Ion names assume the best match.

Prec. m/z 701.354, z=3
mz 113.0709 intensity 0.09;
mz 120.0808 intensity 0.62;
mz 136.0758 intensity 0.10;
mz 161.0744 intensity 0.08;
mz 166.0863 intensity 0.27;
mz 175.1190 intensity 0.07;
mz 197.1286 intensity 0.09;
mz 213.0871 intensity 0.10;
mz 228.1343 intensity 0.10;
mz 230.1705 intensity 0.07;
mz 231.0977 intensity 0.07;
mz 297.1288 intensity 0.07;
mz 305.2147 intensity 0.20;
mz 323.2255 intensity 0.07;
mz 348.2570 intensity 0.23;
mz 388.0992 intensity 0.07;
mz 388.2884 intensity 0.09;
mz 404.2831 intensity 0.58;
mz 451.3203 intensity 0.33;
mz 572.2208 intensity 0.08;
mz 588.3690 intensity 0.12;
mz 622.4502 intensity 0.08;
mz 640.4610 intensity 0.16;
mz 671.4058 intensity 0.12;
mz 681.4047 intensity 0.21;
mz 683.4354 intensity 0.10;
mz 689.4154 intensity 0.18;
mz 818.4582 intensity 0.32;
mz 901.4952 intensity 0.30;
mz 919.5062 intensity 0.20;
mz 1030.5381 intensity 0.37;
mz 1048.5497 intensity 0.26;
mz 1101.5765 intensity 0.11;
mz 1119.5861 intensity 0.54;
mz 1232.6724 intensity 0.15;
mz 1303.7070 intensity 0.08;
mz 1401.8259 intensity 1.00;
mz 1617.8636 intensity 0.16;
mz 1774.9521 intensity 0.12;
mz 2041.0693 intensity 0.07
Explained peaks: 120.0808 (Imm-F) | 404.2831 (b1) | 1119.5861 (b8) | 1030.5381 (b7-H2O) | 818.4582 (b5) | 901.4952 (b6-H2O) | 166.0863 (y1) | 1048.5497 (b7) | 919.5062 (b6) | 305.2147 (cleaved tag) | 689.4154 (b4) | 1617.8636 (b13) | 1232.6724 (b9) | 588.3690 (b3) | 671.4058 (b4-H2O) | 1101.5765 (b8-H2O) | 213.0871 (int. TE-H2O) | 228.1343 (int. NL) | 1303.7070 (b10) | 231.0977 (int. TE) | 297.1288 (y2)
Leading candidate: (+304.21)-VPSTETEALASNLMGMF
ID confidence: 0.99
Mods: a TMTpro tag on the N-terminus
Elemental formula: C85[13C]7H149N19[15N]2O30S2
Theoretical neutral mass: 2101.0396 Da
Share of listed intensity explained: 61%
Precursor neutral mass: 2101.040 Da

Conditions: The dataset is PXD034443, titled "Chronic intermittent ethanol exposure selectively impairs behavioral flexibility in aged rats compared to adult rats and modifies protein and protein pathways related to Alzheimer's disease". This sample is of Rattus norvegicus origin. Conditions of this sample: material: hippocampus; time: young adult (8 weeks old at start); tmt mix: ethanol gavage and water gavage rats; fraction: 4. Peptides were generated by digestion with trypsin. For these measurements the instrument was Q Exactive HF.